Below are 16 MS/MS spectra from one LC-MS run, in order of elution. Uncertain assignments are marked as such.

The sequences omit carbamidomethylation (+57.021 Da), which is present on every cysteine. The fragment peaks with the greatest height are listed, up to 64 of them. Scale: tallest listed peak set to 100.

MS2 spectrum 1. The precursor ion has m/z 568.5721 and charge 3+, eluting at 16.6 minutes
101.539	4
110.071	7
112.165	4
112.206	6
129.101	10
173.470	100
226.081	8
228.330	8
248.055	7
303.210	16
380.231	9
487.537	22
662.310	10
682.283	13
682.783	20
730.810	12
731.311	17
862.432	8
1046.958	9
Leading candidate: ENPPAEDSSDEDDKR
Match probability: 90%
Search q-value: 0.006; Order not fixed by the main ion series: E1-N2, P4-D10, E11-D13, K14-R15
Assignments: b2-H2O (226.08), y2 (303.21), y5 (662.31), y12²⁺ (682.28), y12²⁺ isotope (682.78), y13²⁺ (730.81), y13²⁺ isotope (731.31)

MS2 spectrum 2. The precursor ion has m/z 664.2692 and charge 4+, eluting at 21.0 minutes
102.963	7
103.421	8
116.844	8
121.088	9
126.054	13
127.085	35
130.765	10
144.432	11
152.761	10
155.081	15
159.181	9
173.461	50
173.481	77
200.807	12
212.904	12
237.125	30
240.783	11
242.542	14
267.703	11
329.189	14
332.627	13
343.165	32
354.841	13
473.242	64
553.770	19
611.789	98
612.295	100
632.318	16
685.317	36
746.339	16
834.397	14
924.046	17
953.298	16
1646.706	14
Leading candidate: unassigned

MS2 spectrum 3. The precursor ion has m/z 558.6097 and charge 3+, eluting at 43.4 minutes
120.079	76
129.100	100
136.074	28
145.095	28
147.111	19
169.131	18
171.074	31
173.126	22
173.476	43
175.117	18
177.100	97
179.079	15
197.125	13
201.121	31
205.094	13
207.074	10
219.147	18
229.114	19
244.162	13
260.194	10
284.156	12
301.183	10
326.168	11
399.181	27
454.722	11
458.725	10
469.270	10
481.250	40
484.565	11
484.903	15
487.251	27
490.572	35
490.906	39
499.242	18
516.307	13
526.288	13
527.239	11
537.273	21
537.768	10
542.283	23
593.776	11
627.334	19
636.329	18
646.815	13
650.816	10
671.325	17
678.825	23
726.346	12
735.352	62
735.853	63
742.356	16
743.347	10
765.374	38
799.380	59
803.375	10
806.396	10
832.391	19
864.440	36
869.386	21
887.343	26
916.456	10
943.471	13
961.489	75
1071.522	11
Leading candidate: no confident match

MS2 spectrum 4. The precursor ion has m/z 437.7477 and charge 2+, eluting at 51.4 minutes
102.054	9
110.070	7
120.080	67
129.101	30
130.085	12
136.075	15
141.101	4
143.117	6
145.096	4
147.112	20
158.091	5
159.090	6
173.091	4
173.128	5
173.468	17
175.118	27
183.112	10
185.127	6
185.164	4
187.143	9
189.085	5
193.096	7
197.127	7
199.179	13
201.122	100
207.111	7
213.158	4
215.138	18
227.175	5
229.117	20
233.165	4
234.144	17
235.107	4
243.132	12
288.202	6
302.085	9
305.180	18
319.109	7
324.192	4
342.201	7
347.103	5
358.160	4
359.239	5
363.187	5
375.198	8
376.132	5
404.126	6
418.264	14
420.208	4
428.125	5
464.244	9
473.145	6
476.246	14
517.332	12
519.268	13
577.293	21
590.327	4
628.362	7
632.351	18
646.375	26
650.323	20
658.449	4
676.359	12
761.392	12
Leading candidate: DLEVLASK
Match probability: 90%
Order not fixed by the main ion series: D1-L2
Assignments: imm E (102.05), y1-H2O (129.10), y1-NH3 (130.09), y1 (147.11), a2 (201.12), b2 (229.12), y2 (234.14), y3 (305.18), int LEV-H2O (324.19), int LEV (342.20), b3 (358.16), y4 (418.26), y5 (517.33), y6-H2O (628.36), y6 (646.38)

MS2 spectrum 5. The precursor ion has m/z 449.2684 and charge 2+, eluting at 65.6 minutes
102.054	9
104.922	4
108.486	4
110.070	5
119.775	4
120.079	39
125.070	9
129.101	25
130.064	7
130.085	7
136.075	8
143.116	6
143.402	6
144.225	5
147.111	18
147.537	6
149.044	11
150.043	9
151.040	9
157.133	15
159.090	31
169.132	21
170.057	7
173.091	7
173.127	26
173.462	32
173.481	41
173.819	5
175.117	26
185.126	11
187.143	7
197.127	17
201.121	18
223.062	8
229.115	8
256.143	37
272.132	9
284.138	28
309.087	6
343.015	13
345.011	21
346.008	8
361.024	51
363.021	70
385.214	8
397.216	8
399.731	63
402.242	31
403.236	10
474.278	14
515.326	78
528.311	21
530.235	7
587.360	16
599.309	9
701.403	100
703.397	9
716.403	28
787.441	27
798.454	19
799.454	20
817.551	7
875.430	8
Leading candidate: VPWLLNR
Match probability: 90%
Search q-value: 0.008; Order not fixed by the main ion series: L5-N6
Assignments: imm W (159.09), a2 (169.13), y1 (175.12), b2 (197.13), y2-NH3 (272.13), y3-NH3 (385.21), y6²⁺ (399.73), y3 (402.24), y4 (515.33), y5 (701.40), y6 (798.45)

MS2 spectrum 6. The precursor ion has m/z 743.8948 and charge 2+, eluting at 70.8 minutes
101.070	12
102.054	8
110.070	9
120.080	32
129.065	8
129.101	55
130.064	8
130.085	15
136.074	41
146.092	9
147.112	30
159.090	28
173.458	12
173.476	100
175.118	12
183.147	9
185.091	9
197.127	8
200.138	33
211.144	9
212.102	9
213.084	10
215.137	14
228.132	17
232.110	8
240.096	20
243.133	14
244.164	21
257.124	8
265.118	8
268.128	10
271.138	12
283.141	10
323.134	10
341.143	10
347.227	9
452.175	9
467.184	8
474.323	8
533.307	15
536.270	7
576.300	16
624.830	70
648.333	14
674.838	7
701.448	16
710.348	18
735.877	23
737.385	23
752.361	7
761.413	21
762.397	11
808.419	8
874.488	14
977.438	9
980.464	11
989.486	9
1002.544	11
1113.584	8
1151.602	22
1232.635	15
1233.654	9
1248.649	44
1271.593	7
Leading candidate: none found

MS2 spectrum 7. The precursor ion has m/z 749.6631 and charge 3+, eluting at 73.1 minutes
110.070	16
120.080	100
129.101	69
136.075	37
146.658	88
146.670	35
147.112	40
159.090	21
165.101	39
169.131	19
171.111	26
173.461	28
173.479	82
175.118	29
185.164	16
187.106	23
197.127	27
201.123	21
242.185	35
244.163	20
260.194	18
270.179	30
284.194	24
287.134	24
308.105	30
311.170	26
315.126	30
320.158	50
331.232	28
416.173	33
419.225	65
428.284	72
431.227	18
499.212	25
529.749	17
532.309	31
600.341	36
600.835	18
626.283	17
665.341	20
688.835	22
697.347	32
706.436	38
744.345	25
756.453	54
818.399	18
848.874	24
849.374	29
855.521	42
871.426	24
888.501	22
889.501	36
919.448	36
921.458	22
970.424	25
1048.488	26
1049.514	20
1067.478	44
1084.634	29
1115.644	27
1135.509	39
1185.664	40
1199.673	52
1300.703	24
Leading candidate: FCGWFDADLSETGEEEAKR
Match probability: 90%
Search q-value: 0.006; Order not fixed by the main ion series: F1-C2, G3-W4, F5-L9, G13-K18
Assignments: imm F (120.08), imm W (159.09), y1 (175.12), b2 (308.11), y6-NH3 (744.35), y7 (818.40), y15²⁺ (848.87), y15²⁺ isotope (849.37), y8 (919.45), y17²⁺ (970.42), y9 (1048.49), y10 (1135.51)

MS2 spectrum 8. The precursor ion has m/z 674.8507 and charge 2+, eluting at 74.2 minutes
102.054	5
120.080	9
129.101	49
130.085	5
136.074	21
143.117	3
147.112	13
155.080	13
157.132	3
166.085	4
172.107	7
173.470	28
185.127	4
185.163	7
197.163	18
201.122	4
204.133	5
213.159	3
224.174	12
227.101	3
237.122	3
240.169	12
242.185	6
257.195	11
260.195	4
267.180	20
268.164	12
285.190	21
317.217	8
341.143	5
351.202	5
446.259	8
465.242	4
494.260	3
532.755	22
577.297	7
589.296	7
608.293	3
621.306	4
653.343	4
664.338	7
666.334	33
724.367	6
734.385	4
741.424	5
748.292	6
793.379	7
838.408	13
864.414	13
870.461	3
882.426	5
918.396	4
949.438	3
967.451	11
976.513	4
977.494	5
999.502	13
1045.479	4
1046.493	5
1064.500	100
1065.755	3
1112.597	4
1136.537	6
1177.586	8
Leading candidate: unassigned

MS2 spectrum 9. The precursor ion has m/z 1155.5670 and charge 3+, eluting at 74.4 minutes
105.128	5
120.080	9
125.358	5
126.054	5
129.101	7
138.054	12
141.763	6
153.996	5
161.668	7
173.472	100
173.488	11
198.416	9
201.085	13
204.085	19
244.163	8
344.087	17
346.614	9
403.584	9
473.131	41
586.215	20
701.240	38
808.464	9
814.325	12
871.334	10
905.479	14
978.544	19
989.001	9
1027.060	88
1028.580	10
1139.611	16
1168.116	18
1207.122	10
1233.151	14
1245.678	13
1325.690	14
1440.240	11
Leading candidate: none found

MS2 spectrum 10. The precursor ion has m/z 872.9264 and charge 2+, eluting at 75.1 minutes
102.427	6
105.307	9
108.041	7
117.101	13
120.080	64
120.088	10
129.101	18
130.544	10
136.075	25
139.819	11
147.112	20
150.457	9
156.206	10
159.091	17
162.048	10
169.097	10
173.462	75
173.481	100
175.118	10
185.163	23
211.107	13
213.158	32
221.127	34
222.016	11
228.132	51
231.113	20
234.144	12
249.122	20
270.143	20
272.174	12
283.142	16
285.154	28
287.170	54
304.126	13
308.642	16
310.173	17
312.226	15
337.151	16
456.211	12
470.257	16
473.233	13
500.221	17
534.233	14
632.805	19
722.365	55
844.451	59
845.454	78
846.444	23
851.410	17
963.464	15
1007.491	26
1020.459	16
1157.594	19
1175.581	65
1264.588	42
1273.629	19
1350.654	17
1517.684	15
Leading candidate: FTFSSPAGVEPSLDYK
Match probability: 90%
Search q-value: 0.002; Order not fixed by the main ion series: F1-T2, F3-S5, P6-A7, G8-V9, P11-D14
Assignments: imm F (120.08), y1-H2O (129.10), imm Y (136.08), y1 (147.11), a2 (221.13), int AGV (228.13), b2-H2O (231.11), b2 (249.12), y2 (310.17), y6 (722.37), y7 (851.41), y9 (1007.49), y11 (1175.58)

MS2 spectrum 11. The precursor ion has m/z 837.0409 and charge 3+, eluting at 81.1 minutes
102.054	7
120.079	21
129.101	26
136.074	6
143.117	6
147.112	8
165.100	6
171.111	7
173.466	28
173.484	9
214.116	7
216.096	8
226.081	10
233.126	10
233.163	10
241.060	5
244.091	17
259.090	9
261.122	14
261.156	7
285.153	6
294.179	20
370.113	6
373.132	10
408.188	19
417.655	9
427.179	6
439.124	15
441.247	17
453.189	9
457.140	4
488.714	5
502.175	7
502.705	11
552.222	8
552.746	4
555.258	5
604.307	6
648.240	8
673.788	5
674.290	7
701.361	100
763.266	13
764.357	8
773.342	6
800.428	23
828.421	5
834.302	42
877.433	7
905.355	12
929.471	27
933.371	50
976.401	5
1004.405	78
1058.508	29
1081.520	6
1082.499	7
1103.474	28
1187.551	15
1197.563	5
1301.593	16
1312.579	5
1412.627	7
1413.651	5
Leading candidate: unidentified

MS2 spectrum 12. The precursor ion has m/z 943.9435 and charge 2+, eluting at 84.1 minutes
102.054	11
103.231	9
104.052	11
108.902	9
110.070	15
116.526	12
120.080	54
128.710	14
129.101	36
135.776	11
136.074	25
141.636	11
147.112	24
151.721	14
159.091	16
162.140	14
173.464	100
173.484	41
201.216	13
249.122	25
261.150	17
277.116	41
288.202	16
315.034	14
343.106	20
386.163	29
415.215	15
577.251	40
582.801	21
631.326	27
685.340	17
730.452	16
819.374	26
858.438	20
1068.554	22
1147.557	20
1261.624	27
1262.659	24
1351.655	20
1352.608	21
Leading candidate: no peptide assigned

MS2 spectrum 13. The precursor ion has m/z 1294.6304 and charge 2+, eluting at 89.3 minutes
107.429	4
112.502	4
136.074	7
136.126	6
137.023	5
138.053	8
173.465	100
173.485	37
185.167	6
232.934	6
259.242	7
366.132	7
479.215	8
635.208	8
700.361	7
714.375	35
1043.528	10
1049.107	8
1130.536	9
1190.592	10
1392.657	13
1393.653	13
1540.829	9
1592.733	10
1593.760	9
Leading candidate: ISYDPSYAVTVSDFSELPNVQEK
Match probability: 60%
Assignments: imm Y (136.07), b4 (479.22), y6 (714.38), y9 (1043.53), y10 (1190.59), y12 (1392.66), y12 isotope (1393.65)

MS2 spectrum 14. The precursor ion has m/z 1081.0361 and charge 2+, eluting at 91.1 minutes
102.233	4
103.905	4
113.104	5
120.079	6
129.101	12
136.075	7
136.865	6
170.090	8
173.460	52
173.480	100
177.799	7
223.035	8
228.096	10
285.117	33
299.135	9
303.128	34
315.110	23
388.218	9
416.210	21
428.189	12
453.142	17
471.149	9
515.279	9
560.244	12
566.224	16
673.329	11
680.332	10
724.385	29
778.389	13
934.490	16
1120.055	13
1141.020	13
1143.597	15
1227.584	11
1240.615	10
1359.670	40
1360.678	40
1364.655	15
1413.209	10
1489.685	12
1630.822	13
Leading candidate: no reliable match

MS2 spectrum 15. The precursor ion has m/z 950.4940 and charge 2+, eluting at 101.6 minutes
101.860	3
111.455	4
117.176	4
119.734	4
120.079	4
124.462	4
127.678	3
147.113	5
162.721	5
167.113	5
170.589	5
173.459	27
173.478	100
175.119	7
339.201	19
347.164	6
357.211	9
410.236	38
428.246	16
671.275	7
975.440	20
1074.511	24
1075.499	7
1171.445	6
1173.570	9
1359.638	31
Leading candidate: not identified

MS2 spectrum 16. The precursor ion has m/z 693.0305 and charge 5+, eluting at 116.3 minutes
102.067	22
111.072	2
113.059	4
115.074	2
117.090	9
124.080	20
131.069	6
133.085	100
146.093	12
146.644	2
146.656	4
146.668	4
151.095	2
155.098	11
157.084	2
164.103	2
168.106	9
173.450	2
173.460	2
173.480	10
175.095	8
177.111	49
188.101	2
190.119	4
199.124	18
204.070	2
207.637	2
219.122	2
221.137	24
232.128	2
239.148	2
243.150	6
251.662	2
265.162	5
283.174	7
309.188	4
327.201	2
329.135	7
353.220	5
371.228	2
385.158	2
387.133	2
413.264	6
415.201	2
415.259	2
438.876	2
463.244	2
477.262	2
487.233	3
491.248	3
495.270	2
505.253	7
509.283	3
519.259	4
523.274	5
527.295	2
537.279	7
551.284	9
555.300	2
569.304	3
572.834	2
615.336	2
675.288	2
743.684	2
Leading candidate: no reliable match

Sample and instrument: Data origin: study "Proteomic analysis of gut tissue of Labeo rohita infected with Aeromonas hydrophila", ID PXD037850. The sample is from Labeo rohita. Sample details: material: intestine tissue; treatment: vehicle (PBS injection); time: 48 hours post infection. Digested with trypsin. The fragmentation method was HCD, and the measurements were made on Orbitrap Fusion.